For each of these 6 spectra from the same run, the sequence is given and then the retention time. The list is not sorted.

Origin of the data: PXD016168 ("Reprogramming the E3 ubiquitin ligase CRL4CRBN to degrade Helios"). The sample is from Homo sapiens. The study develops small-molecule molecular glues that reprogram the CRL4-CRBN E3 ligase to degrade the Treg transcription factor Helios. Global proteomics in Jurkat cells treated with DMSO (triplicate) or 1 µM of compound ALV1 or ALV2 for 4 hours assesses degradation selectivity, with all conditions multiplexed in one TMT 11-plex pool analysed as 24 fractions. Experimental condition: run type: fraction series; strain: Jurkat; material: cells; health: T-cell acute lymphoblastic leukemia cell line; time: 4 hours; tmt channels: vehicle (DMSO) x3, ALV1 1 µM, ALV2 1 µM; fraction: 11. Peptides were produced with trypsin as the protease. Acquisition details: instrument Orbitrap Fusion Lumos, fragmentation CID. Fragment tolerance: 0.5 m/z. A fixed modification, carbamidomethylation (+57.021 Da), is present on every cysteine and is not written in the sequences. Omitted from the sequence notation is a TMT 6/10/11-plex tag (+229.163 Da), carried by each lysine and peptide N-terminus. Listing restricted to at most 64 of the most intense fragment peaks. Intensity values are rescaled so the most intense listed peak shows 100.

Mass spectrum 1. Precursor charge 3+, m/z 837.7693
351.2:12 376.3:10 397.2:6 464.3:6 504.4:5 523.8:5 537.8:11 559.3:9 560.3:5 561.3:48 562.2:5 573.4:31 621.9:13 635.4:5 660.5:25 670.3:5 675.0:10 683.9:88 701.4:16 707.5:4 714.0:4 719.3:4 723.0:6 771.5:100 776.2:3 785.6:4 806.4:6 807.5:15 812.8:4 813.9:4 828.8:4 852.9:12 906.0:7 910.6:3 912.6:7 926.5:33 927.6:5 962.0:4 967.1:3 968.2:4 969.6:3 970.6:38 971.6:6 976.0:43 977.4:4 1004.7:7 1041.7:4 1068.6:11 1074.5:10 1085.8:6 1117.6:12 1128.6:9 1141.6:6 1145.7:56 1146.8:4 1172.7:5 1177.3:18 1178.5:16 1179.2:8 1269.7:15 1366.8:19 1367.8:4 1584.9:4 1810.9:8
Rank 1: AERDPEFAPPSDYFVGQK
Assignment confidence: 99%
Next best: n/a
Assignments: y(1) 376.3 | y(2) 504.4 | y(3) 561.3 | y(4) 660.5 | y(5) 807.5 | y(6) 970.6 | y(7) 1085.8 | y(8) 1172.7 | y(9) 1269.7 | y(9)^2 635.4 | y(10) 1366.8 | y(10)^2 683.9 | y(11)^2 719.3 | y(12) 1584.9 | y(14) 1810.9 | y(14)^2 906.0 | y(16)^2 1041.7 | b(4) 701.4 | b(4)^2 351.2 | b(6) 927.6 | b(6)^2 464.3 | b(7) 1074.5 | b(7)^2 537.8 | b(8) 1145.7 | b(8)^2 573.4 | b(9)^2 621.9 | b(11)^2 714.0 | b(12)^2 771.5 | b(13)^2 852.9 | b(14)^2 926.5 | b(15)^2 976.0 | b(16)^2 1004.7 | y(10)-H2O^2 675.0 | b(8)-NH3 1128.6 | b(15)-H2O^2 967.1 | a(8) 1117.6 | b(17)^2 or y(7)-NH3 1068.6 | y(3) 13C 562.2 | y(6) 13C 971.6 | b(8) 13C 1146.8 | y(10) 13C 1367.8
Retention time: 113.8 min

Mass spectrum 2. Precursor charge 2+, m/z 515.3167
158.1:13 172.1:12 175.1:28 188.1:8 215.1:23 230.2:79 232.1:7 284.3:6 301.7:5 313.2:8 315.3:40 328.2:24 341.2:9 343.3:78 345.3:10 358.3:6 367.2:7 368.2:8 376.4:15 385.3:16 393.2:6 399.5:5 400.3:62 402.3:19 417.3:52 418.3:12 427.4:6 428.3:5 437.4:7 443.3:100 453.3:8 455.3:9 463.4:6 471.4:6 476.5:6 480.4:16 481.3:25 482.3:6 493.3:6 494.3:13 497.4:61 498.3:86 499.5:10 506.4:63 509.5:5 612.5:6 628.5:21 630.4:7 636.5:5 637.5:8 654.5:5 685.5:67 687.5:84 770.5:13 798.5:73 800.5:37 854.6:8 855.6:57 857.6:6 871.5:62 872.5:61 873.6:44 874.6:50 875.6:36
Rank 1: LGDLGLGR
Assignment confidence: 99%
Next best: n/a
Assignments: y(1) 175.1 | y(2) 232.1 | y(3) 345.3 | y(4) 402.3 | y(6) 630.4 | y(7) 687.5 | b(1) 343.3 | b(2) 400.3 | b(4) 628.5 | b(5) 685.5 | b(6) 798.5 | b(7) 855.6 | y(1)-NH3 158.1 | y(2)-NH3 215.1 | y(3)-NH3 328.2 | y(4)-NH3 385.3 | y(6)-H2O 612.5 | a(1) 315.3 | a(6) 770.5 | prec-H2O^2 506.4
Retention time: 74.7 min

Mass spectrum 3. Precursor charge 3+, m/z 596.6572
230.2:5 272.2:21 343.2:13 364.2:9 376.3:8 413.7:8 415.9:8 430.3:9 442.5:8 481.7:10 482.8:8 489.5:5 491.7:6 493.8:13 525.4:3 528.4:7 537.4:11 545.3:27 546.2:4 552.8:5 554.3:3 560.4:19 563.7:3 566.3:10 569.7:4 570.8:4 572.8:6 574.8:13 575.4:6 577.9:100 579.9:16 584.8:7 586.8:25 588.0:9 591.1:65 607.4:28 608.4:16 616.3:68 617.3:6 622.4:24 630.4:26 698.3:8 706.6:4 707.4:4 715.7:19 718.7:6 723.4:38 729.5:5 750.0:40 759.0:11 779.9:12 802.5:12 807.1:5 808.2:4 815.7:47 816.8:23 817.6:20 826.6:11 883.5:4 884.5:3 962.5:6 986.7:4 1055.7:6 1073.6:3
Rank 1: SLSLPVCSVADSAPR
Assignment confidence: 99%
Next best: n/a
Assignments: y(2) 272.2 | y(3) 343.2 | y(5) 545.3 | y(6) 616.3 | y(8) 802.5 | y(9) 962.5 | y(9)^2 481.7 | y(11)^2 579.9 | b(4) 630.4 | b(6) 826.6 | b(7) 986.7 | b(7)^2 493.8 | b(8) 1073.6 | b(8)^2 537.4 | b(9)^2 586.8 | b(10)^2 622.4 | b(12)^2 723.4 | b(13)^2 759.0 | b(8)-H2O 1055.7 | b(9)-H2O^2 577.9 | b(13)-H2O^2 750.0 | y(4) or b(2) 430.3 | prec-H2O^3 591.1 | y(5) 13C 546.2 | y(6) 13C 617.3
Retention time: 108.7 min

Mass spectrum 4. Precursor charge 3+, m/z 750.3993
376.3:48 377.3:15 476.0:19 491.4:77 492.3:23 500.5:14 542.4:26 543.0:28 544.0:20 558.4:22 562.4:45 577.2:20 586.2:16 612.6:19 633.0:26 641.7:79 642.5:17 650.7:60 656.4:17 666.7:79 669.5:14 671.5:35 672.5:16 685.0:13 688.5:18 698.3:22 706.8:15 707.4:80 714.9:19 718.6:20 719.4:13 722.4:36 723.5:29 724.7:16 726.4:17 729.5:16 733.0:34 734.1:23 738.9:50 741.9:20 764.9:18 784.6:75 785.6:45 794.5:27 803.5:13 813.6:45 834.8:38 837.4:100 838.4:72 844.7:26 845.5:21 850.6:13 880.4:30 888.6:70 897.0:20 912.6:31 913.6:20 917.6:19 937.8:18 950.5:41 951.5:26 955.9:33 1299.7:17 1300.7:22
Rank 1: SQILIQNGSEIDCADK
Assignment confidence: 99%
Next best: n/a
Assignments: y(1) 376.3 | y(2) 491.4 | y(3) 562.4 | y(4) 722.4 | y(5) 837.4 | y(6) 950.5 | y(6)^2 476.0 | y(9)^2 612.6 | y(10)^2 669.5 | b(3) 558.4 | b(4) 671.5 | b(5) 784.6 | b(6) 912.6 | b(8)^2 542.4 | b(9)^2 586.2 | b(10) 1299.7 | b(10)^2 650.7 | b(11)^2 707.4 | b(13)^2 844.7 | b(15)^2 937.8 | b(10)-H2O^2 641.7 | y(1) 13C 377.3 | y(2) 13C 492.3 | b(4) 13C 672.5 | b(5) 13C 785.6 | b(6) 13C 913.6 | y(6) 13C 951.5
Retention time: 86.6 min

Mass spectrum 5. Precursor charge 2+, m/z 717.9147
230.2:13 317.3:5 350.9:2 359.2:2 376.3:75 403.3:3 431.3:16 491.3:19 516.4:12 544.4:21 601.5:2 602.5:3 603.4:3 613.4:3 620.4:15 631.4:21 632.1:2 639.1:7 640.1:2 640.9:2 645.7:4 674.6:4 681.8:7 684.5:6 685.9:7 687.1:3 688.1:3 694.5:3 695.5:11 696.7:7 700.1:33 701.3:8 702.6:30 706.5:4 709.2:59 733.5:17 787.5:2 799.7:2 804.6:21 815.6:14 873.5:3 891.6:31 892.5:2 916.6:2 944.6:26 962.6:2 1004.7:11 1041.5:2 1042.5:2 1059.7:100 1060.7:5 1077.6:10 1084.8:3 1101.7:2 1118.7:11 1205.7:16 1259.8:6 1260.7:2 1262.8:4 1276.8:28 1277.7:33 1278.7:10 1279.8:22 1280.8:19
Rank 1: SNLSALEDK
Assignment confidence: 99%
Next best: n/a
Assignments: y(1) 376.3 | y(2) 491.3 | y(3) 620.4 | y(4) 733.5 | y(5) 804.6 | y(6) 891.6 | y(7) 1004.7 | y(8) 1118.7 | b(1) 317.3 | b(2) 431.3 | b(3) 544.4 | b(4) 631.4 | b(5) 702.6 | b(6) 815.6 | b(7) 944.6 | b(8) 1059.7 | y(1)-NH3 359.2 | y(3)-H2O 602.5 | y(6)-H2O 873.5 | y(8)-NH3 1101.7 | b(4)-H2O 613.4 | b(5)-H2O 684.5 | b(8)-H2O 1041.5 | a(2) 403.3 | a(3) 516.4 | a(7) 916.6 | prec-H2O^2 709.2 | y(6) 13C 892.5 | b(8) 13C 1060.7
Retention time: 59.9 min

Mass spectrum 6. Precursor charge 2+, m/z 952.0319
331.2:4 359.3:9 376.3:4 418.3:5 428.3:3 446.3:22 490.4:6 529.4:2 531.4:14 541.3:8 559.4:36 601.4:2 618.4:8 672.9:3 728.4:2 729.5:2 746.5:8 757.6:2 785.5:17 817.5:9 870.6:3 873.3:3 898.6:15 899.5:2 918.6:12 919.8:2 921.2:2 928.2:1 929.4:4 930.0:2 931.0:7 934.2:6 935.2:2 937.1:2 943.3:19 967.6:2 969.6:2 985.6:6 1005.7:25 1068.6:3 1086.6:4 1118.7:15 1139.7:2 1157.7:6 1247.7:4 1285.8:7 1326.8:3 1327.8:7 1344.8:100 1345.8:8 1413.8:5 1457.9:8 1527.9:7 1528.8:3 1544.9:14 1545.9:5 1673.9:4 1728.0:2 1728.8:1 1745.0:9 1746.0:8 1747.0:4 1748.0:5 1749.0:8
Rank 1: ESLPELSTAQQNK
Assignment confidence: 99%
Next best: n/a
Assignments: y(1) 376.3 | y(2) 490.4 | y(3) 618.4 | y(4) 746.5 | y(5) 817.5 | y(6) 918.6 | y(7) 1005.7 | y(8) 1118.7 | y(9) 1247.7 | y(10) 1344.8 | y(10)^2 672.9 | y(11) 1457.9 | y(12) 1544.9 | b(1) 359.3 | b(2) 446.3 | b(3) 559.4 | b(5) 785.5 | b(6) 898.6 | b(7) 985.6 | b(8) 1086.6 | b(9) 1157.7 | b(10) 1285.8 | b(11) 1413.8 | y(10)-H2O 1326.8 | y(10)-NH3 1327.8 | b(2)-H2O 428.3 | b(3)-H2O 541.3 | b(7)-H2O 967.6 | b(8)-H2O 1068.6 | b(9)-H2O 1139.7 | a(1) 331.2 | a(2) 418.3 | a(3) 531.4 | a(5) 757.6 | a(6) 870.6 | prec-H2O^2 943.3 | b(6) 13C 899.5 | y(6) 13C 919.8 | y(10) 13C 1345.8 | y(12) 13C 1545.9
Retention time: 66.5 min